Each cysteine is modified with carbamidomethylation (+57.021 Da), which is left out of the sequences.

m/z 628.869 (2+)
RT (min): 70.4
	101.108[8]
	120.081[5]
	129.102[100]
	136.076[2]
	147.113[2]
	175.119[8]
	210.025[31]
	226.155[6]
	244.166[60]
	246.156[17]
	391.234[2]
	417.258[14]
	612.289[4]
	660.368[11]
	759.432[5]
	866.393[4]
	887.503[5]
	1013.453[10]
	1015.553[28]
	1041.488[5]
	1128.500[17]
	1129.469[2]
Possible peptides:
* KLGAQVSVVEAR	confident
Mods: none | Molecular formula: C54H97N17O17 | Theoretical neutral mass: 1255.7248 Da | Intensity explained: 23% | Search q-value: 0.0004 | Measured neutral mass: 1255.723 Da | Order taken from the database: K1-L2, G3-A4, S7-E10
Fragment assignments: 101.108 = a1, 175.119 = y1, 246.156 = y2, 660.368 = y6, 759.432 = y7, 887.503 = y8, 1015.553 = y10

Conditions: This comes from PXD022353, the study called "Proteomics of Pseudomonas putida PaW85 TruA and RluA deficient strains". Organism: Pseudomonas putida KT2440. Sample details: strain: PaW85 (KT2440 isogenic); material: whole cells; genotype: truA deletion; medium: M9 glucose + casamino acids; time: mid-log phase. enzyme=trypsin. Instrument of acquisition: LTQ Orbitrap XL.